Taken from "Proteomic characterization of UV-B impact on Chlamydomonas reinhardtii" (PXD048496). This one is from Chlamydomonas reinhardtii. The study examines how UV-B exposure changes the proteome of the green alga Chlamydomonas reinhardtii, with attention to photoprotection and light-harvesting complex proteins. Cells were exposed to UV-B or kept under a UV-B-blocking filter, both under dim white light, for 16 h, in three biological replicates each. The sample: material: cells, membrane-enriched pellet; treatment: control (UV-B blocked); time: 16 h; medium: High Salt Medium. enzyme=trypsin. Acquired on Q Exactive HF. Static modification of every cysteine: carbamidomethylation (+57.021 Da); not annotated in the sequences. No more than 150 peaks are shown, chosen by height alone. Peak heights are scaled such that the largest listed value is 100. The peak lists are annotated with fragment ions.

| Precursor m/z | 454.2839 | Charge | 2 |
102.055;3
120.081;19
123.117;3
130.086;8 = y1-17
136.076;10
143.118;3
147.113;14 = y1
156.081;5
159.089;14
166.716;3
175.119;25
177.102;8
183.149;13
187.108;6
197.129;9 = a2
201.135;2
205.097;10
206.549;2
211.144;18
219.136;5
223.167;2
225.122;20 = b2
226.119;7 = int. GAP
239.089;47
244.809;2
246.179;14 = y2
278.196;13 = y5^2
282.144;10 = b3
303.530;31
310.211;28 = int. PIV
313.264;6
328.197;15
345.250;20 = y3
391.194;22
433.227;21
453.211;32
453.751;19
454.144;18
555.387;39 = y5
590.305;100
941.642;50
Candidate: (-17.03)-QLGAPIVVK
Match confidence: 99%
Mods: cyclisation to pyroglutamate on the N-terminus; Elemental formula: C43H74N10O11; Bond coverage: 6 of 8; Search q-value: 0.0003; Protein: phosphoribosylamine--glycine ligase (CHLRE_18g749497v5, A0A2K3CNK2); Location: 169-177; Order not shown by the fragments: Q1-L2, P5-I6